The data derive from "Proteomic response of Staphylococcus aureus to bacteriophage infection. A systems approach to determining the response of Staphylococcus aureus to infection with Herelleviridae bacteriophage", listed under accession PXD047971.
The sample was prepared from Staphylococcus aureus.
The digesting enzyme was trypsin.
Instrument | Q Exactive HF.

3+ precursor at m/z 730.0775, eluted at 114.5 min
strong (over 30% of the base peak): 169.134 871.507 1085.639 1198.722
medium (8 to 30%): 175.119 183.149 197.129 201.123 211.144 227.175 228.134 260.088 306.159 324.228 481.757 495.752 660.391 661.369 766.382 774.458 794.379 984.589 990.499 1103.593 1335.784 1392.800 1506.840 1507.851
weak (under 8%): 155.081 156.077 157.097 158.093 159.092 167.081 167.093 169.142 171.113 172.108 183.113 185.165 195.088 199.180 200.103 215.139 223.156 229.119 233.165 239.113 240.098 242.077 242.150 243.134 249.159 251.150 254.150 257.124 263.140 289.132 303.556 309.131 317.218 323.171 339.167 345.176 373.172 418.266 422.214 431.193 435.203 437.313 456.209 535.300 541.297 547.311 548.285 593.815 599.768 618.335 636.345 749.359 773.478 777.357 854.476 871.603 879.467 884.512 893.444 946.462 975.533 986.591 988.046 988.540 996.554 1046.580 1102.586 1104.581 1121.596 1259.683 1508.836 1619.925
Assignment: PVGSDLLNGHITLPILLEMR
Estimated confidence: more likely than not, 65%
Other candidates: PVGSDLINGHITLPILIEMR, less likely, 35%
Leucine and isoleucine cannot be told apart here.
Fragment ions, assuming the first: internal VG = 157.097, y1-NH3 = 158.093, internal GH-CO = 167.093, a2 = 169.134, y1 = 175.119, internal LP-CO = 183.149, internal GH = 195.088, b2 = 197.129, internal LL-CO = 199.180, internal DL-CO = 201.123, internal LP = 211.144, internal IT = 215.139, internal HI-CO = 223.156, internal LL = 227.175, internal LN = 228.134, internal DL = 229.119, internal GSD-H2O = 242.077, internal LE = 243.134, internal HI = 251.150, b3 = 254.150, internal GSD = 260.088, y2-NH3 = 289.132, y2 = 306.159, internal NGH = 309.131, b4-H2O = 323.171, internal LPI = 324.228, internal GSDL = 373.172, internal LNGH = 422.214, y3 = 435.203, internal LPIL = 437.313, b5 = 456.209, b10 2+ = 495.752, y4 = 548.285, b12-H2O 2+ = 593.815, y5 = 661.369, y6 = 774.458, y7-NH3 = 854.476, y7 = 871.507, y8 = 984.589, y18-NH3 2+ = 988.046, y18-NH3 2+ isotope = 988.540, b10 = 990.499, y18 2+ = 996.554, y9 = 1085.639, b11 = 1103.593, y10 = 1198.722, y11 = 1335.784, y12 = 1392.800, y13 = 1506.840, y13 isotope = 1507.851, y14 = 1619.925